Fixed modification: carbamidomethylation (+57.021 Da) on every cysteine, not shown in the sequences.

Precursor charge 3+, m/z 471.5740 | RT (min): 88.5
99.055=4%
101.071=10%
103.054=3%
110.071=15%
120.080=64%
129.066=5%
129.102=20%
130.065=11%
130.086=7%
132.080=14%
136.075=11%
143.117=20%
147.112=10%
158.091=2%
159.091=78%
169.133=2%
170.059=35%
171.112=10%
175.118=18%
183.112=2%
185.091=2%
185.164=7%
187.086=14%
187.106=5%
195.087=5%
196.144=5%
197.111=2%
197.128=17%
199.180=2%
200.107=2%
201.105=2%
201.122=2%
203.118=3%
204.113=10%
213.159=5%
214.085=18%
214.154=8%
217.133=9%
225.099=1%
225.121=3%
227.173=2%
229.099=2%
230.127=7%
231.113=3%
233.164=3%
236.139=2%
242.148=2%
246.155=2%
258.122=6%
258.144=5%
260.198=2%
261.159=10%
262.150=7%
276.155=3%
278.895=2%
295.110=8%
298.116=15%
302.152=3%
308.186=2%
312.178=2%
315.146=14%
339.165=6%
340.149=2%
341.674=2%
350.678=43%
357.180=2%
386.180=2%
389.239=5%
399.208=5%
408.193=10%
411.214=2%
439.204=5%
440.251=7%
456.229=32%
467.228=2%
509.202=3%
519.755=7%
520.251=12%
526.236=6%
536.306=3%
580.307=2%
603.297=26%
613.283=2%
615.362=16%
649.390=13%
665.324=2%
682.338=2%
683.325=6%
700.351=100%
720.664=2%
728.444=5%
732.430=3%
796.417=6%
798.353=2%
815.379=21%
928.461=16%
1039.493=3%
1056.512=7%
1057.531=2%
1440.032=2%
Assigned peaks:
* 175.12 = y1
* 262.15 = y2
* 399.21 = y3
* 200.11 = y3^2+
* 456.23 = y4
* 603.30 = y5
* 302.15 = y5^2+
* 700.35 = y6
* 350.68 = y6^2+
* 815.38 = y7
* 408.19 = y7^2+
* 928.46 = y8
* 1056.51 = y9
* 171.11 = b2
* 158.09 = y1-17
* 439.20 = y4-17
* 682.34 = y6-18
* 683.33 = y6-17
* 341.67 = y6-18^2+
* 798.35 = y7-17
* 1039.49 = y9-17
* 519.76 = y9-18^2+
* 520.25 = y9-17^2+
* 613.28 = y10-17^2+
* 143.12 = a2
* 195.09 = internal GH
* 214.15 = internal QI-28
* 225.10 = internal HS
* 230.13 = internal AW-28
* 242.15 = internal QI
* 258.12 = internal AW
* 315.15 = internal WQ
* 386.18 = internal AWQ
* 526.24 = internal PFGHS
* 101.07 = imm. Q
* 110.07 = imm. H
* 120.08 = imm. F
* 159.09 = imm. W
Candidate peptides:
- VAWQIDPFGHSR [0.99]
Formula: C65H93N19O17 | Calculated mass: 1411.6997 Da | Mass error: +0.3 ppm | Matched intensity: 61% | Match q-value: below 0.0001 | Order not fixed by the main ion series: V1-A2

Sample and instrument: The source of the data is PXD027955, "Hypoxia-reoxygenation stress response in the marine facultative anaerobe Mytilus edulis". This one is from Mytilus edulis. Experimental condition: material: digestive gland mitochondria; extract: phosphoprotein enrichment; treatment: normoxic control. Digest: trypsin. Tandem mass spectra were obtained on Q Exactive.